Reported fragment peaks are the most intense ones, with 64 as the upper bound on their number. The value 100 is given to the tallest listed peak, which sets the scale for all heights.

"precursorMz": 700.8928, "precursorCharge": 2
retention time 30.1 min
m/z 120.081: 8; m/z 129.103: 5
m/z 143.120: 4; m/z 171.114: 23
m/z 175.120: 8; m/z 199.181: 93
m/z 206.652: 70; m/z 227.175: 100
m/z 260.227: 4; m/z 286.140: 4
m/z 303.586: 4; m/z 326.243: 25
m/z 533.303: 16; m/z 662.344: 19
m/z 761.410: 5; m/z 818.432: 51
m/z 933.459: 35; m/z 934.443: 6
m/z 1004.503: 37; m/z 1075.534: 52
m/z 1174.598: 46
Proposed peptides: {"IIVAADGVESTVAR": "secure"}
PTMs: none
Intensity explained: 84%
Cleavages seen: 9 of 13
Organism: Pyrococcus furiosus
Peak assignments: internal VA (171.11), y1 (175.12), a2 (199.18), b2 (227.18), internal GVE (286.14), b3 (326.24), y5 (533.30), y6 (662.34), y7 (761.41), y8 (818.43), y9 (933.46), y10 (1004.50), y11 (1075.53), y12 (1174.60)

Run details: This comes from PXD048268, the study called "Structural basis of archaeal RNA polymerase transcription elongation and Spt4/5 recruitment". Species: Pyrococcus furiosus. Proteins were proteolysed with trypsin. Recorded on Q Exactive HF.